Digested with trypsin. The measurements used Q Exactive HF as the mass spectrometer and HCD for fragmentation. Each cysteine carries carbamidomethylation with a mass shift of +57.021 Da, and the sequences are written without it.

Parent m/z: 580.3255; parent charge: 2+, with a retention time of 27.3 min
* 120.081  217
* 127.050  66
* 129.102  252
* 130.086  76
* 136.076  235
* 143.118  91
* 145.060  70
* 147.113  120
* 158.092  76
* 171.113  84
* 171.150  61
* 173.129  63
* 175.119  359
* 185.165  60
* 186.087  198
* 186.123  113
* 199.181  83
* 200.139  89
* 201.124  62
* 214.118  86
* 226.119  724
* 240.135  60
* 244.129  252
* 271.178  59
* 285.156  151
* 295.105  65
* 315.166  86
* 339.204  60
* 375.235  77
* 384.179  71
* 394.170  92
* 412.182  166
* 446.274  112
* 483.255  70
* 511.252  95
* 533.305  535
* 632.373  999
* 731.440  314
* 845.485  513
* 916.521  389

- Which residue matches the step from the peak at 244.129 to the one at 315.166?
  Subtraction gives 71.037, which matches the residue mass of alanine (A) (71.037).

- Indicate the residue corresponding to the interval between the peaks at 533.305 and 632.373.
  Delta = 99.068; match: valine (V) (residue mass 99.068).

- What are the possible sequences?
  GSVANVVGSTLR (high)

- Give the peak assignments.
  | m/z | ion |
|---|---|
| 127.050 | b2-H2O |
| 143.118 | internal-VA-CO |
| 145.060 | b2 |
| 158.092 | y1-NH3 |
| 171.113 | internal-VA |
| 175.119 | y1 |
| 186.087 | internal-AN |
| 186.123 | internal-NV-CO |
| 214.118 | internal-NV |
| 226.119 | b3-H2O |
| 244.129 | b3 |
| 271.178 | y2-NH3 |
| 285.156 | internal-VAN |
| 315.166 | b4 |
| 412.182 | b5-NH3 |
| 511.252 | b6-NH3 |
| 533.305 | y5 |
| 632.373 | y6 |
| 731.440 | y7 |
| 845.485 | y8 |
| 916.521 | y9 |

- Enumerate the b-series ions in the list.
  b2, b3 and b4.

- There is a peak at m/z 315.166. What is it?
  Ion: b4. m/z: 315.166. Corresponds to the first 4 residues (GSVA), charge 1+.

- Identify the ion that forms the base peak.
  For m/z 632.373, the assignment is y6: the last 6 residues (VGSTLR), charge 1+.